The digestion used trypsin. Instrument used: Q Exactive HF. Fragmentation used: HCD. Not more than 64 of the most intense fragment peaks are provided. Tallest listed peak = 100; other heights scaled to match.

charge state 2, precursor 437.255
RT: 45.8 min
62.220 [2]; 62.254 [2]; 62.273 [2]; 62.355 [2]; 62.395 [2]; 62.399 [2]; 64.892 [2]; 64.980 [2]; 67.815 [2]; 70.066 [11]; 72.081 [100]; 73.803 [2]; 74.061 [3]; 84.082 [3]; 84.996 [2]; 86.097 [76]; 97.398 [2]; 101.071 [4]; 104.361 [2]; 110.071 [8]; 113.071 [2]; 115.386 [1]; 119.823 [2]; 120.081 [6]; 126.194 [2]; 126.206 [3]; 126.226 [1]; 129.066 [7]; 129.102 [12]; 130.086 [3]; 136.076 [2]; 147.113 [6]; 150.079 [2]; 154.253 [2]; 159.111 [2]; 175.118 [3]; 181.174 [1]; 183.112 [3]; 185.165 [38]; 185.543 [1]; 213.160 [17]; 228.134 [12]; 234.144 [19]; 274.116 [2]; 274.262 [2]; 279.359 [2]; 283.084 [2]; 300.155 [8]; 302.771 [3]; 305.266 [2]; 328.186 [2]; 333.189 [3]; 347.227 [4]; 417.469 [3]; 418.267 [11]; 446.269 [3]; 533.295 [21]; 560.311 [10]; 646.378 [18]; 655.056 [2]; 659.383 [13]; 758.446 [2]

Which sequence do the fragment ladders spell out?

The precursor sits at m/z 437.255 with charge 2+, so the neutral mass is 872.495 Da.

For the y series, read from the C-terminus and start from water plus a proton (19.018):
y1 147.113: +128.095 = K
y2 234.144: +87.031 = S
y3 347.227: +113.083 = L/I
y4 418.267: +71.040 = A
y5 533.295: +115.028 = D
y6 646.378: +113.083 = L/I
End of the y ladder to MH+: 227.12 = a gap that could be A + R, or L/I + N, or Q + V

Start at 1.007 (a proton) and follow the b series from the N-terminus:
b ion 129.066: +128.059 = a gap that could be Q, or A + G
b ion 228.134: +99.068 = V

Putting the steps together: [128.059]VLDALSK. This is not a full sequence. L = Leu or Ile.

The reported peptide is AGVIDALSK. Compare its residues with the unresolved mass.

128.059 Da is AG, whose residues add up to 128.059.
Peptide mass: 872.497 Da (calculated).

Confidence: almost certain, 99%
Identified fragments:
72.08: imm(V)
84.08: imm(K-NH3)
86.10: imm(L/I)
101.07: a2
129.07: b2
129.10: y1-H2O
130.09: y1-NH3
147.11: y1
185.17: internal-VI-CO
213.16: internal-VI
228.13: b3
234.14: y2
300.16: internal-IDA
328.19: internal-VID
347.23: y3
418.27: y4
533.30: y5
646.38: y6